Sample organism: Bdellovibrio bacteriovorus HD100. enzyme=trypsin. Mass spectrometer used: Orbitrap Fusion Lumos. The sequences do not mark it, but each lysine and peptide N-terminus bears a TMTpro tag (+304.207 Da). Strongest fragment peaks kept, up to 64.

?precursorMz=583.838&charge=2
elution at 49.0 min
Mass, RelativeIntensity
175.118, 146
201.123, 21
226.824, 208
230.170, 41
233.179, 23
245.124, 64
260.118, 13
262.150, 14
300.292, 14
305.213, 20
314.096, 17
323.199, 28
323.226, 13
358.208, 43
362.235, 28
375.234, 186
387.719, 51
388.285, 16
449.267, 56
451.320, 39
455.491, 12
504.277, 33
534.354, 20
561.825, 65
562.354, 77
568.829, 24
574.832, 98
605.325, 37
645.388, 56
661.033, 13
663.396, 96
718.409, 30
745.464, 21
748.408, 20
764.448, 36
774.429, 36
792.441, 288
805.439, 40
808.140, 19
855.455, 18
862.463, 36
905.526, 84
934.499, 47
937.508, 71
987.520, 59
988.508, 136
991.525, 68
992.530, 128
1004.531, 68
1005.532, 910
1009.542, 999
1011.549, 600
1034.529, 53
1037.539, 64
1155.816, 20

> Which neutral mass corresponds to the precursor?
With 1.00728 as the proton mass, (m/z − 1.00728) × 2 = 1165.661 Da.

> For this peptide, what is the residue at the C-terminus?
R (arginine).

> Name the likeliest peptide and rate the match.
GSLTELSR
Match confidence: confident

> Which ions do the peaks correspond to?
175.118 y1 +R | 262.150 y2 +S | 375.234 y3 +L | 504.277 y4 +E | 605.325 y5 +T | 718.409 y6 +L | 805.439 y7 +S | 362.235 b1 +G | 449.267 b2 +S | 562.354 b3 +L | 663.396 b4 +T | 792.441 b5 +E | 905.526 b6 +L | 245.124 y2-NH3 | 358.208 y3-NH3 | 645.388 b4-H2O | 774.429 b5-H2O | 534.354 a3 | 764.448 a5 | 574.832 precursor-H2O++ | 305.213 whole tag